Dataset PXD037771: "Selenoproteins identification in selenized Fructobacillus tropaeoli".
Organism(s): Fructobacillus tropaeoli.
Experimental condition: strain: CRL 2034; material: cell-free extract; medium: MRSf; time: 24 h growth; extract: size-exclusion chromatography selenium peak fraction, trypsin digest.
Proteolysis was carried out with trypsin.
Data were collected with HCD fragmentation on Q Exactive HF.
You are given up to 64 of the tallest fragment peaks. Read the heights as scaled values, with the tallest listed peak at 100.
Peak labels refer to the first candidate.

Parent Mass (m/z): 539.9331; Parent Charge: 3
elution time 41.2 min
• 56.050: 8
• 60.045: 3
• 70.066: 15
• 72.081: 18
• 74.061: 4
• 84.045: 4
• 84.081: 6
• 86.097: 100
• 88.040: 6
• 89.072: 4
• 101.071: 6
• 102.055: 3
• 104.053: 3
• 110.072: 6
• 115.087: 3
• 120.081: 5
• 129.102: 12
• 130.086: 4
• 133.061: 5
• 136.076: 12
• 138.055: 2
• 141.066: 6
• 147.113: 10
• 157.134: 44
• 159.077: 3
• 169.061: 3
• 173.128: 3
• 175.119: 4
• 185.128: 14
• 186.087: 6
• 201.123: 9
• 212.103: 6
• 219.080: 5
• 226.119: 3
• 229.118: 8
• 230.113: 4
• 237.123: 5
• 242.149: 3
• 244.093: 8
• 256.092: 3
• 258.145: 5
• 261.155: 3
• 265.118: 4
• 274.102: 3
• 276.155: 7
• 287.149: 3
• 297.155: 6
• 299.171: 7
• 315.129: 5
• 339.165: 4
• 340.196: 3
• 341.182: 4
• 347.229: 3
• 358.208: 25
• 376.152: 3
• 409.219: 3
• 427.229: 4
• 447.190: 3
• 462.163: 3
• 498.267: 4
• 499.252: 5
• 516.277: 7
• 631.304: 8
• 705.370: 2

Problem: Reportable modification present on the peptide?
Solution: Yes, it bears oxidation on M6.

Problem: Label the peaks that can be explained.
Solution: 147.11 y1 | 74.06 y1^2 | 261.16 y2 | 358.21 y3 | 516.28 y5 | 631.30 y6 | 185.13 b2 | 499.25 b5 | 129.10 y1-H2O | 130.09 y1-NH3 | 340.20 y3-H2O | 341.18 y3-NH3 | 498.27 y5-H2O | 157.13 a2 | 141.07 int. GT-H2O | 159.08 int. GT | 201.12 int. ID-CO | 212.10 int. PN | 219.08 int. AM[Oxidation] | 229.12 int. ID | 244.09 int. DQ | 256.09 int. DGT-H2O | 274.10 int. DGT | 315.13 int. DQA | 376.15 int. M[Oxidation]ID | 447.19 int. AM[Oxidation]ID | 462.16 int. DQAM[Oxidation] | 70.07 imm P | 84.05 imm Q-NH3 | 84.08 imm K-NH3 | 86.10 imm L/I | 88.04 imm D | 101.07 imm Q | 104.05 imm M

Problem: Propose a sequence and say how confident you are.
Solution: {"AIDQAM[Oxidation]IDLDGTPNK": "99%"}

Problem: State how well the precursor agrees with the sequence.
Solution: The calculated value is m/z 539.9311, and the resulting error is +3.6 ppm.

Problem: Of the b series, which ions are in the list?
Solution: b2 and b5.